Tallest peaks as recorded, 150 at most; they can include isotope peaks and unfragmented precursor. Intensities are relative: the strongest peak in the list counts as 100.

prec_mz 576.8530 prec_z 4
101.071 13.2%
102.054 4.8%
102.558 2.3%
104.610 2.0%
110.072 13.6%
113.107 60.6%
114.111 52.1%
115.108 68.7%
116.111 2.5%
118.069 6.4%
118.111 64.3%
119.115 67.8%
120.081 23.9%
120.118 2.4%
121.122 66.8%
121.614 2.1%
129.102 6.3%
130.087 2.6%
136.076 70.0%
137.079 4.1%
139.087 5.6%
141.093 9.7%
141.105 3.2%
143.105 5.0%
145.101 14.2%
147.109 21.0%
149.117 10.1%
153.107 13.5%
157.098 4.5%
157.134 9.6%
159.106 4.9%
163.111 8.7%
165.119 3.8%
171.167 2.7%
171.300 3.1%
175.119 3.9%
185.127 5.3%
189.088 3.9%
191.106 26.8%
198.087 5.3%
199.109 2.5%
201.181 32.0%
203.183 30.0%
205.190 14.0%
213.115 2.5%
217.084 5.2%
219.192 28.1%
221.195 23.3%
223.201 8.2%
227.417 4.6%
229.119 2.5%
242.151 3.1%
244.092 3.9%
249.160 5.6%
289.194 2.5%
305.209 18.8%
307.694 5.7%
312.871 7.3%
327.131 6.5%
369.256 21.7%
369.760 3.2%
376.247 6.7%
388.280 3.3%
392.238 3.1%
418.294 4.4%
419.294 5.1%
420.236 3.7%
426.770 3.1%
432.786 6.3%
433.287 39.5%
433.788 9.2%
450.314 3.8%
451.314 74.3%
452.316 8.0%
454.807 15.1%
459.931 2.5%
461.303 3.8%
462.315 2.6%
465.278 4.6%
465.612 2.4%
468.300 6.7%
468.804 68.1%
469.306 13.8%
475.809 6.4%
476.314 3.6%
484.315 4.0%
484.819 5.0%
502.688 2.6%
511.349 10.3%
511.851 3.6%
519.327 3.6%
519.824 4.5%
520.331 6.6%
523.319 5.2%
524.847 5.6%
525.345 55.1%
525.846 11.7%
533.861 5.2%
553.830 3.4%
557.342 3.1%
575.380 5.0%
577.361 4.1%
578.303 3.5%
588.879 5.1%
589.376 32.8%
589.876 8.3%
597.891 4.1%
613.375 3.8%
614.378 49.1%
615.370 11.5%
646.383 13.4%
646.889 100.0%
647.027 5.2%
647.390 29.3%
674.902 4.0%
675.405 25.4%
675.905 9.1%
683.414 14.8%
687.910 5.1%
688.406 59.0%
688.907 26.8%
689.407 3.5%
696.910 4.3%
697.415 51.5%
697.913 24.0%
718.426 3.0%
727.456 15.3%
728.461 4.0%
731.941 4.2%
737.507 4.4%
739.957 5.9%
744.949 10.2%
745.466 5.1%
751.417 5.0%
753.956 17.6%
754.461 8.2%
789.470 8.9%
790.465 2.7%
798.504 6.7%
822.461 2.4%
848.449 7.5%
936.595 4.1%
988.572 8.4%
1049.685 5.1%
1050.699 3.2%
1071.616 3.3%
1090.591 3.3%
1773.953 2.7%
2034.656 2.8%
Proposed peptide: [iTRAQ8plex]-K[iTRAQ8plex]QALQDTLALYK[iTRAQ8plex] 0.99
Mods: an iTRAQ 8-plex tag on the N-terminus, an iTRAQ 8-plex tag on K1 and an iTRAQ 8-plex tag on K12 | Molecular formula: C84[13C]21H178N25[15N]3O28 | Monoisotopic mass: 2303.3981 Da | Error: -6.6 ppm | Intensity explained: 64% | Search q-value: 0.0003
Fragment matches:
b6^2	646.889
y1	451.314
Imm-Y	136.076
reporter	115.108
b3^2	468.804
reporter	119.115
reporter	121.122
reporter	118.111
reporter	113.107
b7-H2O^2	688.406
b4^2	525.345
reporter	114.111
b7^2	697.415
y2	614.378
b2^2	433.287
b5^2	589.376
b6^2 M+1	647.390
b7-H2O^2 M+1	688.907
b7^2 M+1	697.913
b1^2	369.256
whole tag	305.209
b8^2	753.956
y3	727.456
b3^2 M+1	469.306
Imm-Q	101.071
b4^2 M+1	525.846
b8-H2O^2	744.949
int. AL-CO	157.134
b2^2 M+1	433.788
b9^2	789.470
b5^2 M+1	589.876
b8^2 M+1	754.461
y1 M+1	452.316
y4	798.504
y2^2	307.694
int. AL	185.127
b4	1049.685
b1	737.507
b3	936.595
Imm-Y M+1	137.079
y3 M+1	728.461
int. QD	244.092
b7-H2O^2 M+2	689.407
b1^2 M+1	369.760
int. LQ	242.151
reporter	116.111
reporter	120.118

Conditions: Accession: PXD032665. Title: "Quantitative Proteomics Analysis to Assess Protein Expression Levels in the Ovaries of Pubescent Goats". The sample was obtained from Capra hircus. The sample: strain: Anhui white goat; material: ovary; itraq mix: prepubertal and pubertal ovaries. Proteins were cut into peptides with trypsin. Measured on Q Exactive HF.